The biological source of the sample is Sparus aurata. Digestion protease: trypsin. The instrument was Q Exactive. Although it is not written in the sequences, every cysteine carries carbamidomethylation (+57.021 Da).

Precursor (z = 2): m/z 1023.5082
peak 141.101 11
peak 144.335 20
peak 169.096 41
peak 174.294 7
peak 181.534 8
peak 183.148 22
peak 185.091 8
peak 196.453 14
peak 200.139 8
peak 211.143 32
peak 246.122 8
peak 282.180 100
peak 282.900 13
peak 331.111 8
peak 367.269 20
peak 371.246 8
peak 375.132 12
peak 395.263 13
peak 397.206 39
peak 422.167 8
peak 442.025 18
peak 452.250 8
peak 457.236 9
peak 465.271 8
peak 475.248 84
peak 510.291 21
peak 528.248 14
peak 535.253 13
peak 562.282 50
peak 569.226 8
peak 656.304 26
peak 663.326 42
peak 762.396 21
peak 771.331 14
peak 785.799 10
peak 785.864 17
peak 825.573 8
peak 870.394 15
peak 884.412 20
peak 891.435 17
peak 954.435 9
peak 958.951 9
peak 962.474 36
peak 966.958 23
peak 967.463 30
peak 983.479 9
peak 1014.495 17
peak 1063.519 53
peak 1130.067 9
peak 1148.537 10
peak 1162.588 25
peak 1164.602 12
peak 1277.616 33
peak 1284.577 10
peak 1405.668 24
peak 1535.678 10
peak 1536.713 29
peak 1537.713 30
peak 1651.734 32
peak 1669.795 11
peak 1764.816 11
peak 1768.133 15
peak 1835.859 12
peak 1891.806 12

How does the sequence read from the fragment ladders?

With a charge of 2+, the precursor at m/z 1023.5082 amounts to 2045.002 Da as a neutral molecule.

y-ion ladder, read starting at the C-terminus, from H2O plus a proton (19.018):
y 475.248: +456.230 = an unassigned stretch
y 562.282: +87.034 = S
y 663.326: +101.044 = T
y 762.396: +99.070 = V
y 891.435: +129.039 = E
y 962.474: +71.039 = A
y 1063.519: +101.045 = T
y 1162.588: +99.069 = V
y 1277.616: +115.028 = D
y 1405.668: +128.052 = Q
y 1536.713: +131.045 = M
y 1651.734: +115.021 = D
y 1764.816: +113.082 = L/I
y 1835.859: +71.043 = A
MH+ minus the last y ion: 210.15 = possibly L/I + P (order not shown)

b fragments, read from the N-terminus, starting with one proton (1.007):
b2 211.143: +210.136 = possibly L/I + P (order not shown)
b3 282.180: +71.037 = A
b4 395.263: +113.083 = L/I
b5 510.291: +115.028 = D
b 884.412: +374.121 = an unassigned stretch
b 983.479: +99.067 = V

Putting the steps together: <210.136>ALDMQDVTAEVTS<456.230>. This is not a full sequence. L is written for L/I.

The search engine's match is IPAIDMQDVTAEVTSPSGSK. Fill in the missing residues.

210.136 Da is IP, whose residues add up to 210.137.
456.230 Da is PSGSK, whose residues add up to 456.233.
The whole peptide comes to 2044.999 Da, against 2045.002 measured.

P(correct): 0.99
Explained peaks:
| m/z | ion |
|---|---|
| 141.101 | internal PA-CO |
| 169.096 | internal PA |
| 183.148 | a2 |
| 185.091 | internal SP |
| 211.143 | b2 |
| 282.180 | b3 |
| 367.269 | a4 |
| 375.132 | internal DMQ |
| 395.263 | b4 |
| 397.206 | internal PAID |
| 457.236 | y5-H2O |
| 475.248 | y5 |
| 510.291 | b5 |
| 528.248 | internal PAIDM |
| 562.282 | y6 |
| 656.304 | internal PAIDMQ |
| 663.326 | y7 |
| 762.396 | y8 |
| 884.412 | b8 |
| 891.435 | y9 |
| 962.474 | y10 |
| 966.958 | y19^2+ |
| 967.463 | y19^2+ 13C |
| 983.479 | b9 |
| 1014.495 | precursor-H2O^2+ |
| 1063.519 | y11 |
| 1162.588 | y12 |
| 1277.616 | y13 |
| 1405.668 | y14 |
| 1536.713 | y15 |
| 1537.713 | y15 13C |
| 1651.734 | y16 |
| 1764.816 | y17 |
| 1835.859 | y18 |